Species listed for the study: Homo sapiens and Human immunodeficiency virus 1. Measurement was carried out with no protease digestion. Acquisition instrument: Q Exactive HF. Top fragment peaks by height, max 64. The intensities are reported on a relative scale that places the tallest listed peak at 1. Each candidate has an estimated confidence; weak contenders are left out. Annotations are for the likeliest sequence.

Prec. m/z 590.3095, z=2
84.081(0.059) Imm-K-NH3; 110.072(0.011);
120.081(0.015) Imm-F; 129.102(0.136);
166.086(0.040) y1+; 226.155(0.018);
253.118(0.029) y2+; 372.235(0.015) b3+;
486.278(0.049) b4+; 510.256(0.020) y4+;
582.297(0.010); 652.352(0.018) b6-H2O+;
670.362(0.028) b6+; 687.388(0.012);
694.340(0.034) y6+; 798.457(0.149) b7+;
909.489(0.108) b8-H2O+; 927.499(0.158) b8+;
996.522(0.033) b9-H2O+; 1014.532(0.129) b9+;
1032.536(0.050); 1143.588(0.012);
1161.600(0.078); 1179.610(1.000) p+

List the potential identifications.
RSKNPSKESF (99%)

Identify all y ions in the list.
y1, y2, y4 and y6.

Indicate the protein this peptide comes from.
Intermembrane lipid transfer protein VPS13A (VPS13A, Q96RL7, Homo sapiens), residues 2068 to 2077.

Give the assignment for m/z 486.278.
Identity of m/z 486.278: b4+ - the first 4 residues (RSKN), charge 1+.

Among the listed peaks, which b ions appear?
b3, b4, b6, b7, b8 and b9.